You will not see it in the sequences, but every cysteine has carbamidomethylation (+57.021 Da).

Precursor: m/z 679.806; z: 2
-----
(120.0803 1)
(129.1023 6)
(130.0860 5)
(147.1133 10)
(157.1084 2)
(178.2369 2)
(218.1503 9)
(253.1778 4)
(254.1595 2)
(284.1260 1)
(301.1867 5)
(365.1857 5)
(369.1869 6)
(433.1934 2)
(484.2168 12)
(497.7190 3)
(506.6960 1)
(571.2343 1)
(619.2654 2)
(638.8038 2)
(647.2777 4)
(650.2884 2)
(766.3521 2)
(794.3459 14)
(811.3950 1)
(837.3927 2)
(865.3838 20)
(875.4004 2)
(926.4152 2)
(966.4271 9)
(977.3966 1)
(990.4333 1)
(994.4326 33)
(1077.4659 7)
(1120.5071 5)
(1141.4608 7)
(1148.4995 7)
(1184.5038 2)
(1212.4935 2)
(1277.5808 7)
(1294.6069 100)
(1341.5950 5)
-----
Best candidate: RPDDYFAEM(ox)AK, high
Elemental formula: C59H87N15O20S
Monoisotopic mass: 1357.5973 Da
Matched intensity: 57%
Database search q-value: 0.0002
Residues whose order the peaks leave open: R1-P2
Fragment assignments: y1 at 147.1133; y2 at 218.1503; y3 at 365.1857; y7 at 875.4004; y8 at 990.4333; b2 at 254.1595; b3 at 369.1869; b4 at 484.2168; b5 at 647.2777; b6 at 794.3459; b7 at 865.3838; b7²⁺ at 433.1934; b8 at 994.4326; b8²⁺ at 497.7190; b9 at 1141.4608; b9²⁺ at 571.2343; b10 at 1212.4935; y1-H2O at 129.1023; y1-NH3 at 130.0860; y3-CH4SO at 301.1867; y7-CH4SO at 811.3950; y10-H2O at 1184.5038; b8-NH3 at 977.3966; b9-CH4SO at 1077.4659; b10-CH4SO at 1148.4995; a6 at 766.3521; a7 at 837.3927; a8 at 966.4271; immonium F at 120.0803

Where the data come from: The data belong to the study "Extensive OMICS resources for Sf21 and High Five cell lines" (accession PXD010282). Organisms in this study: Spodoptera frugiperda and Trichoplusia ni. The sample: strain: High Five; material: cells; extract: tryptic peptides, high pH reversed-phase prefractionated; method: MaxQuant Andromeda peak list, HCD FTMS. Protease for the digest: trypsin. Charge deconvolution was applied to those fragments whose charge was readable.